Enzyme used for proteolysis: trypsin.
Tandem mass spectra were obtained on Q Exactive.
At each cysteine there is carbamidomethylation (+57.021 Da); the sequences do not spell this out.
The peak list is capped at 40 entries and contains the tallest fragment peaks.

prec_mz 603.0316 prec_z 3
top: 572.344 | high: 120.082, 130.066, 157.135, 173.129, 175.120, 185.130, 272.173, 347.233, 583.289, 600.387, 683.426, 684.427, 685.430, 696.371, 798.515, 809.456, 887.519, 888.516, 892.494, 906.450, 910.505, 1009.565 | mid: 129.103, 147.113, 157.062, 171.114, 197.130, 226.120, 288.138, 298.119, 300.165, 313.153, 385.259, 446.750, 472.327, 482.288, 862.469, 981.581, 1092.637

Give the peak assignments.
147.113 = y1, 347.233 = y3, 572.344 = y5, 685.430 = y6, 798.515 = y7, 583.289 = b5, 696.371 = b6, 809.456 = b7, 910.505 = b8, 1009.565 = b9, 129.103 = y1-H2O, 892.494 = b8-H2O, 446.750 = b8-H2O^2, 981.581 = a9, 226.120 = internal PQ, 313.153 = internal PQS

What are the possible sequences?
AERPELLTVILPQSLK [99%]

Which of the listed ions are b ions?
b5, b6, b7, b8 and b9.

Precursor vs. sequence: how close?
The calculated m/z equals 603.0278; accordingly, the error equals +6.3 ppm.

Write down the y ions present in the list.
y1, y3, y5, y6 and y7.

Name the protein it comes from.
(thale cress) hypothetical protein (AT9943_LOCUS9372, A0A7G2EHY1), residues 122 to 137 (other genes whose proteins hold it: 5).